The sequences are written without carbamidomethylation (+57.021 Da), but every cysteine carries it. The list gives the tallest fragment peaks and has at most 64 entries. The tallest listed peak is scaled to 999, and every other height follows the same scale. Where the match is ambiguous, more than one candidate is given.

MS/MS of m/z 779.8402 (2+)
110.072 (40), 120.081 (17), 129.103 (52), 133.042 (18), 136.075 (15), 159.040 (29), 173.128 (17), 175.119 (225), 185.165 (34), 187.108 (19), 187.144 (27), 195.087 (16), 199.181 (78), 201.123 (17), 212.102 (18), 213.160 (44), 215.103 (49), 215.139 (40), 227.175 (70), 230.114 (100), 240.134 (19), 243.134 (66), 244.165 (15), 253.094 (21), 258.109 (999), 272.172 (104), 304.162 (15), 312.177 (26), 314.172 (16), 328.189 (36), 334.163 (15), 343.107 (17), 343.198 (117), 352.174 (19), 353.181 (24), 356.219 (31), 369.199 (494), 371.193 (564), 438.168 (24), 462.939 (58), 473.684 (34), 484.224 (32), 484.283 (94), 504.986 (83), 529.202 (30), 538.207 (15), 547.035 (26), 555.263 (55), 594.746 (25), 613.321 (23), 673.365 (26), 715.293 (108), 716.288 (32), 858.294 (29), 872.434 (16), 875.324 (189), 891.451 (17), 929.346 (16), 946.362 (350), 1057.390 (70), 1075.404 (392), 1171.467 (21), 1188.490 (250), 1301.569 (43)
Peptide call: [Carbamyl]-DVLLEACCADGHR - 99%
Modified residues: carbamylation on the N-terminus | Molecular formula: C61H99N21O23S2 | Calculated mass: 1557.6664 Da | Precursor mass error: -0.4 ppm | Bond coverage: 12 of 12 | Source protein: Fibulin-1 (FBLN1, P23142) | Protein positions: 30-42 | Protein's organism: Homo sapiens | Neutral mass: 1557.666 Da | Order taken from the database: none
Peak annotations:
110.072: Imm-H
133.042: Imm-C(cam)
159.040: b1
175.119: y1
185.165: internal VL-CO
195.087: internal GH
199.181: internal LL-CO
213.160: internal VL
215.139: internal LE-CO
227.175: internal LL
230.114: a2
243.134: internal LE
258.109: b2
312.177: y2
314.172: internal LEA
343.198: a3
352.174: y3-NH3
353.181: b3-H2O
356.219: internal LLE
369.199: y3
371.193: b3
438.168: y7^2+
473.684: y8^2+
484.224: y4
529.202: y9-H2O^2+
538.207: y9^2+
555.263: y5
594.746: y10^2+
613.321: b5
715.293: y6
858.294: y7-NH3
875.324: y7
946.362: y8
1057.390: y9-H2O
1075.404: y9
1171.467: y10-NH3
1188.490: y10
1301.569: y11

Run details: The specimen is from Homo sapiens. Conditions of this sample: material: lung tissue; clinical group: lung squamous cell carcinoma tumor; method: label-free LC-MS/MS, Q Exactive, basic reversed-phase fractionation; fraction: bRPLC fraction 01. Tandem mass spectra were obtained by HCD.